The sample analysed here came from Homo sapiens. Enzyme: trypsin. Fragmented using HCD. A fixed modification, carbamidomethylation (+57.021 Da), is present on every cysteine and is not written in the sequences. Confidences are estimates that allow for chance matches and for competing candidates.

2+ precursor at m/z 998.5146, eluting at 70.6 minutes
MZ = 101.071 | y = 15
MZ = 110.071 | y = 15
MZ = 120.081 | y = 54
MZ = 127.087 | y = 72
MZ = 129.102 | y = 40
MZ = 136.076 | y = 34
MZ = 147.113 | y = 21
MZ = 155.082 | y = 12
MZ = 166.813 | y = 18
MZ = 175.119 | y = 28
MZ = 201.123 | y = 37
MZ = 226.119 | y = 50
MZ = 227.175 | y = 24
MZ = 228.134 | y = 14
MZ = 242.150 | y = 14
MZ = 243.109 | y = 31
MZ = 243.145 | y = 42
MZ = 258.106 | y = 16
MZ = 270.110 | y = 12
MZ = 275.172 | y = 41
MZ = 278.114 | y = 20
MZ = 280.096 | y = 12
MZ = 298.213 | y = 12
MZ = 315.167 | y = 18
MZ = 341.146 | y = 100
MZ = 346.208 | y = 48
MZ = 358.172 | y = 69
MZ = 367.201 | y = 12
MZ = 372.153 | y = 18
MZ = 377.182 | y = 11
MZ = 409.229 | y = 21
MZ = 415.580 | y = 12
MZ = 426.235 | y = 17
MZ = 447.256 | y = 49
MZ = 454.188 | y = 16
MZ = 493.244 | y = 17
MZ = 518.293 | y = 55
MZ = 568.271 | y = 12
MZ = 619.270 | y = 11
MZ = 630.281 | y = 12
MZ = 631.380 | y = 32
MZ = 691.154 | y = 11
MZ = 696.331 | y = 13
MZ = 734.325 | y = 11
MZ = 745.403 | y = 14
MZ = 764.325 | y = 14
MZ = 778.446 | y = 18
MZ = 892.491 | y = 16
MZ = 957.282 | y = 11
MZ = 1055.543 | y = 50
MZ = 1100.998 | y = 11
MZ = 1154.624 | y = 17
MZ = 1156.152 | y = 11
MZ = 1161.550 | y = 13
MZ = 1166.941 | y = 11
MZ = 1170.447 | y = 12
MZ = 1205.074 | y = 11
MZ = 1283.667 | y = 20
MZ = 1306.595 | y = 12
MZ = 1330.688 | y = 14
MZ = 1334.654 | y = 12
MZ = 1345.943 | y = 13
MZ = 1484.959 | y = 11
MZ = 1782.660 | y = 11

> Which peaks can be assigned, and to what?
147.113: y1, 275.172: y3, 346.208: y4, 447.256: y5, 518.293: y6, 631.380: y7, 778.446: y8, 892.491: y9, 1055.543: y10, 1154.624: y11, 1283.667: y12, 243.145: b2, 358.172: b3, 129.102: y1-H2O, 201.123: y2-NH3, 226.119: b2-NH3, 341.146: b3-NH3, 568.271: b5-NH3, 696.331: b6-NH3, 228.134: internal IN, 243.109: internal NQ, 278.114: internal YN, 372.153: internal NQE, 377.182: internal VYN, 101.071: imm. Q, 120.081: imm. F, 136.076: imm. Y

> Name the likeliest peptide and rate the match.
[Carbamyl]-AKDINQEVYNFLATAGAK (98%)

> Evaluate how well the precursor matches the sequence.
With a calculated m/z of 998.5104, the error comes to +4.3 ppm.

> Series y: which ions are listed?
y1, y3, y4, y5, y6, y7, y8, y9, y10, y11 and y12.